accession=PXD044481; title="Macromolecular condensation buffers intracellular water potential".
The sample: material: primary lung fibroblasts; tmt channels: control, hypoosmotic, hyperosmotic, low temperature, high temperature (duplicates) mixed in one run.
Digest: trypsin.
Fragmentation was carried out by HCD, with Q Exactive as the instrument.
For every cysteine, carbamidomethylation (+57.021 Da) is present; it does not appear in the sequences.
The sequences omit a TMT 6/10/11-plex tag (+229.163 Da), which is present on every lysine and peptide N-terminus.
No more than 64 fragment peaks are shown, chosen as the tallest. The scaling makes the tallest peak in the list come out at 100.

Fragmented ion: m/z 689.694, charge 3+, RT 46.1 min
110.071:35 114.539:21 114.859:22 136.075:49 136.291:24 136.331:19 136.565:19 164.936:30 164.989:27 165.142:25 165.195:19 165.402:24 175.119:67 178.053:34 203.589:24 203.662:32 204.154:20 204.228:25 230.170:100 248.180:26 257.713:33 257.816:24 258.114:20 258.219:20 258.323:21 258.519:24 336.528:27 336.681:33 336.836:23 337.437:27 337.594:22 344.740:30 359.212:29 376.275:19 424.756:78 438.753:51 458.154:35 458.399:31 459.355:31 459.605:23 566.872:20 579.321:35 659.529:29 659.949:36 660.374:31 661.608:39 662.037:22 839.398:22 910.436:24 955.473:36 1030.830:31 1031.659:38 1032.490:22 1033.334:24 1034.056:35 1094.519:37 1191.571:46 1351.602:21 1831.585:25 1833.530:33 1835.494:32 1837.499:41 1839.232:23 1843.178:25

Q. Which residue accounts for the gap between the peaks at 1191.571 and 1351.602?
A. The gap equals 160.031 and corresponds to cysteine (C) with carbamidomethylation, which has a residue mass of 160.031.

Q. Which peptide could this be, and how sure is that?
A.
#1 EKCPPSAGQTYSQR, very high

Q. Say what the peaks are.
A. 230.17 [cleaved tag], 175.12 [y1], 438.75 [b3++], 136.08 [Imm-Y], 1191.57 [y11], 1094.52 [y10], 579.32 [b6++], 359.21 [b1], 910.44 [y8], 839.40 [y7], 1351.60 [y12]

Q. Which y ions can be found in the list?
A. y1, y7, y8, y10, y11 and y12.